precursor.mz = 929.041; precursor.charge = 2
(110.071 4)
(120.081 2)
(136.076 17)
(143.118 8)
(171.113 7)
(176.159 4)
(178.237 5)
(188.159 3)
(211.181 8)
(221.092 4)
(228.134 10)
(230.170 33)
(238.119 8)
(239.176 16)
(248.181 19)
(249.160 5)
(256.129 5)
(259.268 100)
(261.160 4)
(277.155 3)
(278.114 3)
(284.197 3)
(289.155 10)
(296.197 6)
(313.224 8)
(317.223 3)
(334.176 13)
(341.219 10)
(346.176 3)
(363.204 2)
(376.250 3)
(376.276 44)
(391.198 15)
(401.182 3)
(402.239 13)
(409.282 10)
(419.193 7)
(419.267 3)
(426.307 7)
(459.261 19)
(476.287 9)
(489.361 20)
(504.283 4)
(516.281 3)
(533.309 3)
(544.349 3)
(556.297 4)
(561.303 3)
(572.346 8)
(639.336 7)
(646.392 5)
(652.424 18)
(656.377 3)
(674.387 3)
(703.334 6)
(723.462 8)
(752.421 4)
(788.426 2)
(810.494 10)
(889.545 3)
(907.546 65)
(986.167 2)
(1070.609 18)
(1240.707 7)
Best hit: LGIGLYGLYPSAYIK[TMT6plex] (confident)
Elemental formula: C88[13C]4H142N17[15N]O22 | Intensity explained: 52% | Bonds covered: 12 of 14 | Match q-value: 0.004 | Source protein: Alanine racemase 2 (alr2, P94494) | Location: 226-240 | Species: Bacillus subtilis | Measured neutral mass: 1856.067 Da
Fragment assignments:
376.276  y1
489.361  y2
652.424  y3
723.462  y4
810.494  y5
907.546  y6
1070.609  y7
1240.707  y9
171.113  b2
284.197  b3
341.219  b4
674.387  b7
656.377  b7-H2O
143.118  a2
313.224  a4
646.392  a7
228.134  internal-GIG
238.119  internal-PSA-H2O
256.129  internal-PSA
334.176  internal-GLY
391.198  internal-GLYG
419.193  internal-YPSA
136.076  immonium Y
230.170  tag ion

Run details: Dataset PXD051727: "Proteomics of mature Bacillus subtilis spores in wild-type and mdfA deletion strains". This sample is of Bacillus subtilis PY79 origin. Sample details: strain: PY79; material: mature spores; extract: high pH reversed-phase peptide fraction; fraction: 7. Peptides were generated by digestion with trypsin. The data come from Orbitrap Fusion.